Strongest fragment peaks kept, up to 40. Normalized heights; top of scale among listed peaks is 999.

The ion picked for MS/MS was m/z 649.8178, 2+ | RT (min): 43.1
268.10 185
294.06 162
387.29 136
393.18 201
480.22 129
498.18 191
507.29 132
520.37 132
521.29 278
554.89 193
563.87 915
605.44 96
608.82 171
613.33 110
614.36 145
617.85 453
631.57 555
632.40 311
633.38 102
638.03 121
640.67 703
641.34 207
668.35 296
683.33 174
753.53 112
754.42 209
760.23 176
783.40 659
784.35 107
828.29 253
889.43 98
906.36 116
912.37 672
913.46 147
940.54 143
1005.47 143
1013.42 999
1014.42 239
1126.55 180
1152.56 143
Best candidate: ATITEDFQVM[Oxidation]K - 0.99
Formula: C56H91N13O20S; Precursor error: -1.0 ppm; Matched intensity: 69%; Cleavages seen: 10 of 10; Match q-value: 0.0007; Observed mass: 1297.621 Da
Fragment ions: 268.10 -> b3-H2O, 294.06 -> y2, 387.29 -> b4, 393.18 -> y3, 498.18 -> b5-H2O or y8-H2O++, 507.29 -> y8++, 521.29 -> y4, 554.89 -> y9-H2O++, 563.87 -> y9++, 605.44 -> y10-H2O++, 613.33 -> b6-H2O, 614.36 -> y10++, 640.67 -> precursor-H2O++, 668.35 -> y5, 783.40 -> y6, 784.35 -> y6 iso1, 889.43 -> b8-NH3, 906.36 -> b8, 912.37 -> y7, 913.46 -> y7 iso1, 1005.47 -> b9, 1013.42 -> y8, 1014.42 -> y8 iso1, 1126.55 -> y9, 1152.56 -> b10

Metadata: Peptides were generated by digestion with trypsin. Recorded with CID fragmentation (instrument: LTQ Orbitrap Velos). Fragment m/z values are accurate only to about 0.5.